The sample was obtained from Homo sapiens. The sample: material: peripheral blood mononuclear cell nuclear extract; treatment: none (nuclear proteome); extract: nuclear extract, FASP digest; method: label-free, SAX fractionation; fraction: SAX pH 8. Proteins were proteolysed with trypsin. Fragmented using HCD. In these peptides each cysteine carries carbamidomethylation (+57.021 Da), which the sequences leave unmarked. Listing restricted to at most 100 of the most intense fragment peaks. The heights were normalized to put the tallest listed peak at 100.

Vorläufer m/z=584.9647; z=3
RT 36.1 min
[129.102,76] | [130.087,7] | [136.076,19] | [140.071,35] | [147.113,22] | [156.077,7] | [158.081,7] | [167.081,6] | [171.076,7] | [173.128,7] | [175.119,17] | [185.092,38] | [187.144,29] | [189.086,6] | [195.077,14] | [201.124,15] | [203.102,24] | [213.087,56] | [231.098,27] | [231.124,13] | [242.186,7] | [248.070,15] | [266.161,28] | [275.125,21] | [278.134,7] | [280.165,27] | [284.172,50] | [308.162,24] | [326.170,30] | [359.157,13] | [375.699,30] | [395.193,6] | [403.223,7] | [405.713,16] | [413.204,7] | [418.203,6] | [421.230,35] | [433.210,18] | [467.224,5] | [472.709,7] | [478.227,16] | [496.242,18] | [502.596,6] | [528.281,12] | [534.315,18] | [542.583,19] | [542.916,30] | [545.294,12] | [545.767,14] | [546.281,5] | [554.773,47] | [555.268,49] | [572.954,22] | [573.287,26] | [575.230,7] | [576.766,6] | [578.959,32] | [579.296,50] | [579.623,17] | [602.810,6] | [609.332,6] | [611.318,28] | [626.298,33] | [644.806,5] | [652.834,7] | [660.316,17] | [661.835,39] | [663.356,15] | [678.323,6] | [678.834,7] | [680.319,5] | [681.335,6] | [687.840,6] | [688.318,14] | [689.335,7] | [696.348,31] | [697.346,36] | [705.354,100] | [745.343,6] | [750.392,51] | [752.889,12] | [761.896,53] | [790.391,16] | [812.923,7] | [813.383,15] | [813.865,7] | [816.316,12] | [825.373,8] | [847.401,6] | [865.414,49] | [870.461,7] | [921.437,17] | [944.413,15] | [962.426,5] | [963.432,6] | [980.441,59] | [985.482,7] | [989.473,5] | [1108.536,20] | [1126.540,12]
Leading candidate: ETLSTIKDN[+0.9840]SEIHHK - 99%
Calculated monoisotopic mass: 1751.8690 Da | Precursor error: +1.9 ppm | Share of listed intensity explained: 59% | Order not shown by the fragments: E1-T2
Interpreted peaks:
147.113: y1
284.172: y2
421.230: y3
534.315: y4
663.356: y5
750.392: y6
375.699: y6^2
865.414: y7
433.210: y7^2
980.441: y8
1108.536: y9
554.773: y9^2
611.318: y10^2
661.835: y11^2
705.354: y12^2
761.896: y13^2
231.098: b2
545.767: b10^2
129.102: y1-H2O
130.087: y1-NH3
266.161: y2-H2O
403.223: y3-H2O
847.401: y7-H2O
962.426: y8-H2O
652.834: y11-H2O^2
696.348: y12-H2O^2
752.889: y13-H2O^2
213.087: b2-H2O
326.170: b3-H2O
413.204: b4-H2O
870.461: b8-H2O
985.482: b9-H2O
203.102: a2
578.959: p-H2O^3
171.076: int. ST-H2O
173.128: int. LS-CO
189.086: int. ST
201.124: int. LS
242.186: int. IK
275.125: int. HH
359.157: int. KDN[+0.9840]
467.224: int. SEIH
579.296: p-H2O^3 M+1
963.432: y8-H2O M+1